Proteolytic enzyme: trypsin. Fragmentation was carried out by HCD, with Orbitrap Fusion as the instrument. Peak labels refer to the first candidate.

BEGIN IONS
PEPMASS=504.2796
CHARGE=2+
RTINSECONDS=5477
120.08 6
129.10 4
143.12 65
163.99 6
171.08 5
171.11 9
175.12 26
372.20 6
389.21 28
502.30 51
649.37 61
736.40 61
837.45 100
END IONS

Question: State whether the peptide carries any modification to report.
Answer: No, there is none to report.

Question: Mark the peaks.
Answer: [(175.12, "y1 +R"), (389.21, "y3 +VD"), (502.30, "y4 +L"), (649.37, "y5 +F"), (736.40, "y6 +S"), (837.45, "y7 +T"), (171.11, "b2 +GI"), (143.12, "a2"), (120.08, "Imm-F")]

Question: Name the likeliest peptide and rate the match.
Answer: GITSFLVDR (confidence 99%)

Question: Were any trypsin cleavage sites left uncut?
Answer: No.

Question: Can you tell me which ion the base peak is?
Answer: The peak at m/z 837.45 comes from y7, that is, the last 7 residues (TSFLVDR), charge 1+.

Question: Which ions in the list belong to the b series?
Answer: b2.